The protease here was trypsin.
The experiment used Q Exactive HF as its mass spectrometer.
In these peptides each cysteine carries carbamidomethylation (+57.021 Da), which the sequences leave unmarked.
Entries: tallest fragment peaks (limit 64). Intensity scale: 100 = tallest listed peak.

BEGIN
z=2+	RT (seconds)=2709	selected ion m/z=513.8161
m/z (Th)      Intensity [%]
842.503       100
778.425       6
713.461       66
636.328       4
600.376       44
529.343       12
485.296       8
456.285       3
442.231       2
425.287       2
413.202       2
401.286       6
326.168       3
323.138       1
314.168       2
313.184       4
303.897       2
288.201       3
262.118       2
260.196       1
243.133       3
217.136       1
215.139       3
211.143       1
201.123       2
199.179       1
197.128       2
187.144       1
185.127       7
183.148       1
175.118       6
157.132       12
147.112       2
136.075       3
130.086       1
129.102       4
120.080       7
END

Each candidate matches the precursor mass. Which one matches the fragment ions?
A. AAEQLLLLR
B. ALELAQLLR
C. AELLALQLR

Pick B, ALELAQLLR. For the b and y ions, the match counts are 3 for A, 9 for B and 6 for C.

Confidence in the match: near certain, 99%
Peak labels: 842.503 is y7, 713.461 is y6, 600.376 is y5, 529.343 is y4, 157.132 is a2, 185.127 is b2, 401.286 is y3, 175.118 is y1, 313.184 is int. LAQ, 243.133 is int. LE, 288.201 is y2, 215.139 is int. LE-CO, 314.168 is b3